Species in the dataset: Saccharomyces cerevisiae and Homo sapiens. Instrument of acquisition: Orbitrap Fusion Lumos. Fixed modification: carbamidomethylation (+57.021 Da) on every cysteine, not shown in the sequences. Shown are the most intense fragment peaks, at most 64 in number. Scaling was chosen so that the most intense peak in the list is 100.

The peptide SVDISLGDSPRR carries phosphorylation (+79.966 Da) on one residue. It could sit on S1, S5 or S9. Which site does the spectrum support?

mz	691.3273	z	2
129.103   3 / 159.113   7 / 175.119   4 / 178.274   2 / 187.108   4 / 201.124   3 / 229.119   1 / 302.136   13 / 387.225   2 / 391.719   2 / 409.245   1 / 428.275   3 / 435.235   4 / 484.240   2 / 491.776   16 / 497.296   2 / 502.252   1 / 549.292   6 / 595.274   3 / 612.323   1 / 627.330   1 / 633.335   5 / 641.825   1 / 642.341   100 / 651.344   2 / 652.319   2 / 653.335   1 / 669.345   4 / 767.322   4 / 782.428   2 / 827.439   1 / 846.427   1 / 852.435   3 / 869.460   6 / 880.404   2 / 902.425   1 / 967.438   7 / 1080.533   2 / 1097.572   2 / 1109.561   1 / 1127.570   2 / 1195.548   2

S9 accounts for b5 at 502.252, y6 at 767.322 and y7 at 880.404, which S5 cannot do. When tested against b3 at 302.136, y6 at 767.322 and y8 at 967.438, the placement at S9 holds and the placement at S1 does not. With the modification at S9, the peptide reads SVDISLGDS[Phospho]PRR.

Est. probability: 99%
Peak assignments: a2 = 159.113 | y1 = 175.119 | b2 = 187.108 | internal IS = 201.124 | internal DI = 229.119 | b3 = 302.136 | y7-H3PO4^2 = 391.719 | y3 = 428.275 | y8-H3PO4^2 = 435.235 | y9-H3PO4^2 = 491.776 | y4-H3PO4 = 497.296 | b5 = 502.252 | y10-H3PO4^2 = 549.292 | y4 = 595.274 | y5-H3PO4 = 612.323 | precursor-H3PO4^2 = 642.341 | y6-H3PO4 = 669.345 | y6 = 767.322 | y7-H3PO4 = 782.428 | y8-H3PO4 = 869.460 | y7 = 880.404 | y8 = 967.438 | y10-H3PO4 = 1097.572 | b11-H3PO4 = 1109.561 | y10 = 1195.548